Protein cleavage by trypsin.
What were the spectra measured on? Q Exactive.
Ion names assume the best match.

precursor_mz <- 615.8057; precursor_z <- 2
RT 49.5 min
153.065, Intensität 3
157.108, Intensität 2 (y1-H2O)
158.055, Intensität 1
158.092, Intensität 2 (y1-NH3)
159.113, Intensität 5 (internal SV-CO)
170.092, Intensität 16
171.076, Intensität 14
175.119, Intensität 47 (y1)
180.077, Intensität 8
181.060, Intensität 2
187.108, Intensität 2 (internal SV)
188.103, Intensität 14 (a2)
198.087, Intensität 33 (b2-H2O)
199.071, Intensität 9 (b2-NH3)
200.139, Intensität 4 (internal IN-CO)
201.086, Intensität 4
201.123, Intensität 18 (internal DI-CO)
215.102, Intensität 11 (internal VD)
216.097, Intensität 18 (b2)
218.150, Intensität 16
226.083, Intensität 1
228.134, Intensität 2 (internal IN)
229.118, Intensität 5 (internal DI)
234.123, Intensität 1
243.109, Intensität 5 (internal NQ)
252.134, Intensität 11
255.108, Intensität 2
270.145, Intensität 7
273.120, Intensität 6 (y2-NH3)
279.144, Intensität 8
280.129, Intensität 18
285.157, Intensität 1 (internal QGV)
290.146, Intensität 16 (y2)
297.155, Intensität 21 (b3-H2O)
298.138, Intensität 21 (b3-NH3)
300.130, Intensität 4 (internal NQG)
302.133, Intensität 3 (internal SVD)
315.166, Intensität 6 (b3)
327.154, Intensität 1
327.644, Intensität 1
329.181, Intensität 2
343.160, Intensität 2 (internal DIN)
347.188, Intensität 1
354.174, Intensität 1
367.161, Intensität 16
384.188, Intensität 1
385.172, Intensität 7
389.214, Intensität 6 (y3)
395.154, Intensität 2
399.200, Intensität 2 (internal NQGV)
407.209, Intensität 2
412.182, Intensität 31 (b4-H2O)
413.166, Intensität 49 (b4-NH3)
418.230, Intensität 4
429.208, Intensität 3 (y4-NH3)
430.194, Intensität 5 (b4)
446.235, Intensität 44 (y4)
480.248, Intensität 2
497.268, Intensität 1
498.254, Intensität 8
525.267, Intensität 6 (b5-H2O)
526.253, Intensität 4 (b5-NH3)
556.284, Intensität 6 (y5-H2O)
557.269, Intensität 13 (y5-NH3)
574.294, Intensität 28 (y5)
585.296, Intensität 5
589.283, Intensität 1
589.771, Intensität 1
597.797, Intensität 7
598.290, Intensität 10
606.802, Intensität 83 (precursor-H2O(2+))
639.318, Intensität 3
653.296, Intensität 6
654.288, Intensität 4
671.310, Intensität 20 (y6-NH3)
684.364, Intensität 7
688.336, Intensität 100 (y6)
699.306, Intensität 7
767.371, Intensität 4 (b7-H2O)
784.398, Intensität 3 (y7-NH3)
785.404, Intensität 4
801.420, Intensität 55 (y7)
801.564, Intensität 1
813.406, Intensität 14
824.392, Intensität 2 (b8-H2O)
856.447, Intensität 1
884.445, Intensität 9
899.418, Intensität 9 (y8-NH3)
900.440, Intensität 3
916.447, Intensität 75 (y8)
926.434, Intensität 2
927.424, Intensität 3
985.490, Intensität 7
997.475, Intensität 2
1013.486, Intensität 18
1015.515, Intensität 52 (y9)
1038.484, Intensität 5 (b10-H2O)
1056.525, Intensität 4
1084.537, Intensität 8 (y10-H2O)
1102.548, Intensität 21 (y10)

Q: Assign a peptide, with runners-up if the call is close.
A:
  QSVDINQGVDR (prob. 99%)

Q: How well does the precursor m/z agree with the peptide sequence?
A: The deviation from the calculated m/z of 615.8073 is -2.6 ppm.

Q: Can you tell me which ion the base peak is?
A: mz=688.336; ion=y6; description=the last 6 residues (NQGVDR), charge 1+